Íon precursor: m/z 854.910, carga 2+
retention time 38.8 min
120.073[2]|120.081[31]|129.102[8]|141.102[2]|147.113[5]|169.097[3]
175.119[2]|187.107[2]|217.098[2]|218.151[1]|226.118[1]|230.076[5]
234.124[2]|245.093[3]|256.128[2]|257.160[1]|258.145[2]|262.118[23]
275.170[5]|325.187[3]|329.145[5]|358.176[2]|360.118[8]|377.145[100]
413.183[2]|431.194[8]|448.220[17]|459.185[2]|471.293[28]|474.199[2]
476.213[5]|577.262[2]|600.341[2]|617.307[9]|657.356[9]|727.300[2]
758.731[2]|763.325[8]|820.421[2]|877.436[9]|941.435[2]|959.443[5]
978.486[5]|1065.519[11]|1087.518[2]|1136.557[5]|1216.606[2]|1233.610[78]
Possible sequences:
#1 FNDVPASTGYGEPVQK	99%
Modifications: none
Theoretical neutral mass: 1707.8104 Da
Intensity explained: 89%
Bond coverage: 13 of 15
Protein match: DNA topoisomerase (ATP-hydrolyzing) (MXAN_2485, Q1D9G9)
Location: 618-633
Taxon: Myxococcus xanthus
What each peak is:
- 147.113: y1
- 275.170: y2
- 471.293: y4
- 600.341: y5
- 657.356: y6
- 820.421: y7
- 877.436: y8
- 978.486: y9
- 1065.519: y10
- 1136.557: y11
- 1233.610: y12
- 617.307: y12++
- 262.118: b2
- 377.145: b3
- 476.213: b4
- 129.102: y1-H2O
- 257.160: y2-H2O
- 258.145: y2-NH3
- 245.093: b2-NH3
- 360.118: b3-NH3
- 459.185: b4-NH3
- 234.124: a2
- 448.220: a4
- 141.102: int PA-CO
- 169.097: int PA
- 230.076: int ND
- 256.128: int PAS
- 325.187: int PVQ
- 329.145: int NDV
- 577.262: int PASTGY
- 120.081: imm F

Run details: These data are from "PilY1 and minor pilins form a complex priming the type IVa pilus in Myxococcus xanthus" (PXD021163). Biological source: Myxococcus xanthus DK 1622. Conditions of this sample: strain: DK1622 derivative. Proteins were proteolysed with trypsin. The instrument in this experiment was Q Exactive.